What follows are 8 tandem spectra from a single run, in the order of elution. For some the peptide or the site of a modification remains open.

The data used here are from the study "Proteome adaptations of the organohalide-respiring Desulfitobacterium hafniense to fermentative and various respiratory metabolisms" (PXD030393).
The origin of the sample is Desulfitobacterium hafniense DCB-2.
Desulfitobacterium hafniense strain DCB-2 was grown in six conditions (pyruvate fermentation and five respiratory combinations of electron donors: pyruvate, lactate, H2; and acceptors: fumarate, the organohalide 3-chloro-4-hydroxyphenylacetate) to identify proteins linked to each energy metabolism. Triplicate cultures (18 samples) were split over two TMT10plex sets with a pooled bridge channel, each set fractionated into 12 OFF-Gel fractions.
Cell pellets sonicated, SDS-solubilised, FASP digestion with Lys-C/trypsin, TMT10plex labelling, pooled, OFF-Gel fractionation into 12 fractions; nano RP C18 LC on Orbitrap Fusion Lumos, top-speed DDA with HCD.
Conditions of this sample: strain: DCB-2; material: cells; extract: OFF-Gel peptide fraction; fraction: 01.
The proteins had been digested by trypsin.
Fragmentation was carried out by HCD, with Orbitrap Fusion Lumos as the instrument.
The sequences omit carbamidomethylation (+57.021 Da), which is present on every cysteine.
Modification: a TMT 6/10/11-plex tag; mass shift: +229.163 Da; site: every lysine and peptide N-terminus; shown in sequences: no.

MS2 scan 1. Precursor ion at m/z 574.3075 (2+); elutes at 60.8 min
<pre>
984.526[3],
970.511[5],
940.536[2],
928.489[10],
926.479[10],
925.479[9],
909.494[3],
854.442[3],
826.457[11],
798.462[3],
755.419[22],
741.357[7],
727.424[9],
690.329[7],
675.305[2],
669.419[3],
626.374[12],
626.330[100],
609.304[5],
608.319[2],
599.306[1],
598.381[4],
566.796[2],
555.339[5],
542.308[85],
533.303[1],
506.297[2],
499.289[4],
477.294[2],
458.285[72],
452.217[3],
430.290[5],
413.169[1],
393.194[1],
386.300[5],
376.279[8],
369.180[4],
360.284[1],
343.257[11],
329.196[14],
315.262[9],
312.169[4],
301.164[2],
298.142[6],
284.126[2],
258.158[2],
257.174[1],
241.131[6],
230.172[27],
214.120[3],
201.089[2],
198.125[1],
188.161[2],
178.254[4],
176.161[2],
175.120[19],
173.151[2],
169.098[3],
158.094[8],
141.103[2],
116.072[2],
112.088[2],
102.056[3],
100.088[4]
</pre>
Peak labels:
175.120  y1+
393.194  y3+
690.329  y6+
343.257  b1+
458.285  b2+
555.339  b3+
626.374  b4+
755.419  b5+
826.457  b6+
158.094  y1-NH3+
258.158  y2-CH4SO+
329.196  y3-CH4SO+
626.330  y6-CH4SO+
741.357  y7-CH4SO+
909.494  b7-CH4SO+
315.262  a1+
430.290  a2+
598.381  a4+
727.424  a5+
798.462  a6+
542.308  precursor-CH4SO++
284.126  int(DPA)
298.142  int(PAE)
369.180  int(PAEA)
413.169  int(DPAE)
102.056  Imm-E
112.088  Imm-R-NH3
230.172  whole tag
Proposed sequence: LDPAEAM(+15.99)R
Match confidence: 0.99
Mods: oxidation on M7
Monoisotopic mass: 1146.5906 Da
Intensity explained: 79%
Neutral mass: 1146.600 Da

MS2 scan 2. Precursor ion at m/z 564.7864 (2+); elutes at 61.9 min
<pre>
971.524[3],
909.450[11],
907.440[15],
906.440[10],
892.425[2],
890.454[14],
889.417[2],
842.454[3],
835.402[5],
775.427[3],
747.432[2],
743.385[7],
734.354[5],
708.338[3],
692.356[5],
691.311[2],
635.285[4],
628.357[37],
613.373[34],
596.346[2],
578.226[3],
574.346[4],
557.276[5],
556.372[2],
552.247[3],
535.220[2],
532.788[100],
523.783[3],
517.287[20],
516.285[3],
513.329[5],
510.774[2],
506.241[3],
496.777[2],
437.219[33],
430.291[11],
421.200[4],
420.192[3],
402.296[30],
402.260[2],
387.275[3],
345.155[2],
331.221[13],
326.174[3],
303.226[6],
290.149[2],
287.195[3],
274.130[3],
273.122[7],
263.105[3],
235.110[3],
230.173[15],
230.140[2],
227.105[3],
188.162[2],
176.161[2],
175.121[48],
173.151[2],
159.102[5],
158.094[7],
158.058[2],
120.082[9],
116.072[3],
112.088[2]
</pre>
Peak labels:
175.121  y1+
290.149  y2+
437.219  y3+
552.247  y4+
331.221  b1+
430.291  b2+
692.356  b4+
158.094  y1-NH3+
273.122  y2-NH3+
420.192  y3-NH3+
535.220  y4-NH3+
635.285  y5-CH4SO+
734.354  y6-CH4SO+
513.329  b3-CH4SO+
628.357  b4-CH4SO+
775.427  b5-CH4SO+
890.454  b6-CH4SO+
303.226  a1+
402.296  a2+
532.788  precursor-CH4SO++
112.088  Imm-R-NH3
120.082  Imm-F
230.173  whole tag
Proposed sequence: TVM(+15.99)DFDR
Match confidence: 0.99
Mods: oxidation on M3
Monoisotopic mass: 1127.5484 Da
Intensity explained: 65%
Neutral mass: 1127.558 Da

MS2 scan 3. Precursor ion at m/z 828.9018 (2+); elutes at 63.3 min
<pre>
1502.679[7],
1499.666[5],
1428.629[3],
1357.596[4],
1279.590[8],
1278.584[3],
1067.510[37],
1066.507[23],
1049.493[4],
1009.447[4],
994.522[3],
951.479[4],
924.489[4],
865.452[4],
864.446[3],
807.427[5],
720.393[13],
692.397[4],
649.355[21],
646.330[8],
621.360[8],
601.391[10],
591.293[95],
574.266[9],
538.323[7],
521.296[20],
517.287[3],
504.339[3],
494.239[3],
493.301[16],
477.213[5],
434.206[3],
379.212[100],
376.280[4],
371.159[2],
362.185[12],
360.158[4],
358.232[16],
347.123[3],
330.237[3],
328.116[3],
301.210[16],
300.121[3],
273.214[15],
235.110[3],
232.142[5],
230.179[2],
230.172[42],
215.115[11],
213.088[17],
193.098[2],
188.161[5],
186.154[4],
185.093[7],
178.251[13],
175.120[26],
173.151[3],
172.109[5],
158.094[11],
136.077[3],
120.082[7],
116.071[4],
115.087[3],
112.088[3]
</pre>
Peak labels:
175.120  y1+
232.142  y2+
379.212  y3+
494.239  y4+
591.293  y5+
301.210  b1+
358.232  b2+
521.296  b3+
649.355  b4+
720.393  b5+
807.427  b6+
864.446  b7+
951.479  b8+
1066.507  b9+
1278.584  b11+
158.094  y1-NH3+
215.115  y2-NH3+
362.185  y3-NH3+
477.213  y4-NH3+
574.266  y5-NH3+
273.214  a1+
330.237  a2+
493.301  a3+
621.360  a4+
692.397  a5+
185.093  int(DP-CO)
213.088  int(DP)
300.121  int(SDP)
328.116  int(DPD)
347.123  int(SGSD)
360.158  int(PDF)
112.088  Imm-R-NH3
120.082  Imm-F
136.077  Imm-Y
230.172  whole tag
865.452  b7+ iso1
Proposed sequence: AGYQASGSDPDFGR
Match confidence: 0.99
Mods: only the fixed ones
Monoisotopic mass: 1655.7743 Da
Intensity explained: 77%
Neutral mass: 1655.789 Da

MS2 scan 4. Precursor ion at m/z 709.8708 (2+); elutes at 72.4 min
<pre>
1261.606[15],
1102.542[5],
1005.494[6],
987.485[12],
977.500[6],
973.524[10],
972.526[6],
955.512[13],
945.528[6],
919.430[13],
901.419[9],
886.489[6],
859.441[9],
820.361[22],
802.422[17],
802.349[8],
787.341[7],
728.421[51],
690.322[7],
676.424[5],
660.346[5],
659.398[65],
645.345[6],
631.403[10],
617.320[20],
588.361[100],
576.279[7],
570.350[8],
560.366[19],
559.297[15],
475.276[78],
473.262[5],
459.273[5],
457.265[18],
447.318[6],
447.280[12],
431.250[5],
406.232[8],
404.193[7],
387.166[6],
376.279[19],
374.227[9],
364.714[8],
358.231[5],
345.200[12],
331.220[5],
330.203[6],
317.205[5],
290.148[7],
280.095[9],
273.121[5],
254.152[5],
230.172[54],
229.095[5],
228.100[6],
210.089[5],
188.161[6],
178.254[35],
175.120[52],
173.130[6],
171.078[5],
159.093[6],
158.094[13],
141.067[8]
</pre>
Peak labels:
175.120  y1+
617.320  y5+
331.220  b1+
802.422  b5+
1102.542  b7+
158.094  y1-NH3+
159.093  Imm-W
230.172  whole tag
Proposed sequence: TLNEDWNAAR
Match confidence: 0.65
Neutral mass: 1417.727 Da

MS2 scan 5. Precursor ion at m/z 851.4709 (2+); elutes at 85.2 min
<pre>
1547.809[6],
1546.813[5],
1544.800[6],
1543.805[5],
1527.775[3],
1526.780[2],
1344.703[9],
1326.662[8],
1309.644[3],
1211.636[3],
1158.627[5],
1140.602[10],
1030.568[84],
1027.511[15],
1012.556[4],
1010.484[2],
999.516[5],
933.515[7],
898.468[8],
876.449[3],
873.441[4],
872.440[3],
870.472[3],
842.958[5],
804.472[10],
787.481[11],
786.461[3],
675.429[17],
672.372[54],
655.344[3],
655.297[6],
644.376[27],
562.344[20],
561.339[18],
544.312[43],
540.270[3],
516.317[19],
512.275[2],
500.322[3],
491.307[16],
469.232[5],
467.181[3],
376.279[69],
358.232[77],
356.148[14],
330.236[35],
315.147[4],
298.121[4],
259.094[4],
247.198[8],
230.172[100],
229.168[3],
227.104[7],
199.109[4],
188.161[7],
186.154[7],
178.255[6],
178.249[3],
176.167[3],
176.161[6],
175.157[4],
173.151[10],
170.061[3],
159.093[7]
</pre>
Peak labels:
376.279  y1+
491.307  y2+
562.344  y3+
675.429  y4+
804.472  y5+
933.515  y6+
1030.568  y7+
1158.627  y8+
1344.703  y9+
358.232  b1+
544.312  b2+
672.372  b3+
898.468  b5+
1027.511  b6+
1140.602  b7+
1211.636  b8+
1326.662  b9+
786.461  y5-H2O+
1012.556  y7-H2O+
655.344  b3-NH3+
1010.484  b6-NH3+
1309.644  b9-NH3+
330.236  a1+
516.317  a2+
644.376  a3+
870.472  a5+
999.516  a6+
842.958  precursor-NH3++
199.109  int(PE-CO)
227.104  int(PE)
259.094  int(EE)
315.147  int(WQ)
356.148  int(PEE)
469.232  int(PEEL)
540.270  int(PEELA)
655.297  int(PEELAD)
159.093  Imm-W
230.172  whole tag
Proposed sequence: QWQPEELADK
Match confidence: 0.99
Mods: only the fixed ones
Monoisotopic mass: 1700.9139 Da
Intensity explained: 84%
Neutral mass: 1700.927 Da

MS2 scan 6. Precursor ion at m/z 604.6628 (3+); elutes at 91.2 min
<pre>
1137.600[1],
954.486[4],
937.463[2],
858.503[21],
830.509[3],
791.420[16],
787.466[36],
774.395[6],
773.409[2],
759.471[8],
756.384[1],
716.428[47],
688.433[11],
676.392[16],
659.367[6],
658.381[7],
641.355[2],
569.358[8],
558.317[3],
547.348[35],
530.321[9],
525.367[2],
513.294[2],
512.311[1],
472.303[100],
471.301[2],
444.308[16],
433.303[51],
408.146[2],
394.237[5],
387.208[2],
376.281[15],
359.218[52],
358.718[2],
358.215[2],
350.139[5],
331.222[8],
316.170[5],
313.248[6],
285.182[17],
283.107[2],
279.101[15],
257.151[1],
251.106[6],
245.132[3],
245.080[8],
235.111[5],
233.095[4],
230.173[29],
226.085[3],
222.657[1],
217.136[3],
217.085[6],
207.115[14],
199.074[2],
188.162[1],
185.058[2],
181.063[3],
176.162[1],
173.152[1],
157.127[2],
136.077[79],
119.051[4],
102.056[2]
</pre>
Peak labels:
376.281  y1+
433.303  y2+
547.348  y3+
676.392  y4+
791.420  y5+
954.486  y6+
359.218  b1+
472.303  b2+
569.358  b3+
716.428  b4+
787.466  b5+
858.503  b6+
530.321  y3-NH3+
658.381  y4-H2O+
659.367  y4-NH3+
773.409  y5-H2O+
774.395  y5-NH3+
387.208  y5-H2O++
937.463  y6-NH3+
331.222  a1+
444.308  a2+
688.433  a4+
759.471  a5+
830.509  a6+
207.115  int(AY-CO)
217.085  int(DQ(+0.98)-CO)
217.136  int(PF-CO)
235.111  int(AY)
245.080  int(DQ(+0.98))
245.132  int(PF)
251.106  int(YD-CO)
279.101  int(YD)
316.170  int(PFA)
350.139  int(AYD)
358.215  int(IPF)
408.146  int(YDQ(+0.98))
102.056  Imm-E
136.077  Imm-Y
230.173  whole tag
Proposed sequence: EIPFAAYDQ(+0.98)NGK
Match confidence: 0.95
Mods: deamidation on Q9
Monoisotopic mass: 1810.9507 Da
Intensity explained: 90%
Neutral mass: 1810.967 Da

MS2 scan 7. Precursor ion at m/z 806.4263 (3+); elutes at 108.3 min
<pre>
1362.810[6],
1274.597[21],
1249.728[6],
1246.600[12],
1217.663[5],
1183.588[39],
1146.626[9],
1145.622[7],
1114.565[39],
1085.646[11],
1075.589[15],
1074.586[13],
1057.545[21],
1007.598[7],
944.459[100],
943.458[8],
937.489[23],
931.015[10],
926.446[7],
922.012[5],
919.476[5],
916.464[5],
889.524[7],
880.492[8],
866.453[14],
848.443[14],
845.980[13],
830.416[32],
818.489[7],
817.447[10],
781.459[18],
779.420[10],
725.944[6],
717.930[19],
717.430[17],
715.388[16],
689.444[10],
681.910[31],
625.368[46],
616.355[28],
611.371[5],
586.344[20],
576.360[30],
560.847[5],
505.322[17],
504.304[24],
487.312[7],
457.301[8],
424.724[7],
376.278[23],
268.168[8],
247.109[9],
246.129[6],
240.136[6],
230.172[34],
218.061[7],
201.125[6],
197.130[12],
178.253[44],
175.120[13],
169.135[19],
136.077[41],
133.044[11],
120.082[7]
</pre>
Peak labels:
175.120  y1+
817.447  y7+
1074.586  y10+
1145.622  y11+
487.312  b3+
616.355  b4+
779.420  b5+
866.453  b6+
937.489  b7+
848.443  b6-H2O+
919.476  b7-H2O+
1183.588  b9-H2O+
136.077  Imm-Y
230.172  whole tag
1075.589  y10+ iso1
1146.626  y11+ iso1
Proposed sequence: SLGEYSAYTAAGSISLEEALR
Match confidence: 0.45
Not ruled out: SLGEYSAYTAAGSLSLEEALR (0.45)
The sequence fits with Ile and with Leu.
Neutral mass: 2416.257 Da

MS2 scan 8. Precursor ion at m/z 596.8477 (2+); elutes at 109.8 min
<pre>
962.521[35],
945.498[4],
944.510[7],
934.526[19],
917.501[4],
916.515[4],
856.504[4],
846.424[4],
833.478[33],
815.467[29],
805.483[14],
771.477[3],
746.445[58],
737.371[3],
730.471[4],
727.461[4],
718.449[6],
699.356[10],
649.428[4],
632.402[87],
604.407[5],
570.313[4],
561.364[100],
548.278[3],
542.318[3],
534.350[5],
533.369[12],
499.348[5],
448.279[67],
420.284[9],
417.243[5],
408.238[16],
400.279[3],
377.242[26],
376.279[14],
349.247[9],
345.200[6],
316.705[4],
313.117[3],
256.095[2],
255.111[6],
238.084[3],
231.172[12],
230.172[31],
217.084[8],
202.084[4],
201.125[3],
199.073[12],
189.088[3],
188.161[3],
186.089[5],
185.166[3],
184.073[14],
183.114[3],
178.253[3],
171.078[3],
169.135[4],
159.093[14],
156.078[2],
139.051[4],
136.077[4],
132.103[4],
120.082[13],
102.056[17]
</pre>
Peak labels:
132.103  y1+
231.172  y2+
377.242  b1+
448.279  b2+
561.364  b3+
632.402  b4+
746.445  b5+
833.478  b6+
962.521  b7+
815.467  b6-H2O+
944.510  b7-H2O+
945.498  b7-NH3+
349.247  a1+
420.284  a2+
533.369  a3+
604.407  a4+
718.449  a5+
805.483  a6+
934.526  a7+
184.073  int(NS-H2O)
186.089  int(AN)
189.088  int(SE-CO)
199.073  int(SE-H2O)
202.084  int(NS)
217.084  int(SE)
102.056  Imm-E
120.082  Imm-F
230.172  whole tag
Proposed sequence: FALANSEVL
Match confidence: 0.99
Mods: only the fixed ones
Monoisotopic mass: 1191.6702 Da
Intensity explained: 79%
Neutral mass: 1191.681 Da